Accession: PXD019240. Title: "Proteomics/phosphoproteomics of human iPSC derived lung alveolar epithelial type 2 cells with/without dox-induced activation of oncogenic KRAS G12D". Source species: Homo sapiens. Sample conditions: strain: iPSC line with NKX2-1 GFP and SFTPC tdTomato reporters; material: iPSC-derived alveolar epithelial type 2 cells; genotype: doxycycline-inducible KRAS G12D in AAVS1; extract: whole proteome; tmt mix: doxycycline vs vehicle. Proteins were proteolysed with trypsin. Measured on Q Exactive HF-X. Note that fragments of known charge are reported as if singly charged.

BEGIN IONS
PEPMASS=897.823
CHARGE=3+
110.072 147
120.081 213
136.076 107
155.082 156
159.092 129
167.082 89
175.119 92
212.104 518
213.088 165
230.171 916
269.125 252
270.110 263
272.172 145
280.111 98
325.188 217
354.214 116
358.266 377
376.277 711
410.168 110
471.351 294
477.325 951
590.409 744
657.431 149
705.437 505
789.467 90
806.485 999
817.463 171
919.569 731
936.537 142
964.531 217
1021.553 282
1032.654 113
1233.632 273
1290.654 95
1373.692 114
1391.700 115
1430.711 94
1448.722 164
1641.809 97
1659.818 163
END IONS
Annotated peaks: 120.08 (immonium F) | 155.08 (internal GP) | 159.09 (immonium W) | 212.10 (internal PN) | 213.09 (internal PD) | 230.17 (intact tag) | 269.13 (internal GPN) | 270.11 (internal GPD) | 325.19 (internal PNI) | 358.27 (y1-H2O) | 376.28 (y1) | 471.35 (b2) | 477.33 (y2) | 590.41 (y3) | 657.43 (b3) | 705.44 (y4) | 789.47 (a4) | 806.49 (y5) | 817.46 (b4) | 919.57 (y6) | 936.54 (a5) | 964.53 (b5) | 1021.55 (b6) | 1032.65 (y7) | 1233.63 (b8) | 1290.65 (b9) | 1373.69 (b10-H2O) | 1391.70 (b10) | 1430.71 (b11-H2O) | 1448.72 (b11) | 1641.81 (b13-H2O) | 1659.82 (b13)
Rank 1: K(tmt)IWC(cam)FGPDGTGPNILTDITK(tmt)
Confidence: 95%
Other contenders: none
Matched intensity: 92%
Backbone bonds with an ion: 16 of 19
From protein: Elongation factor 2 (EEF2, P13639)
Residues: 648-667
Species: Homo sapiens
Neutral mass: 2690.447 Da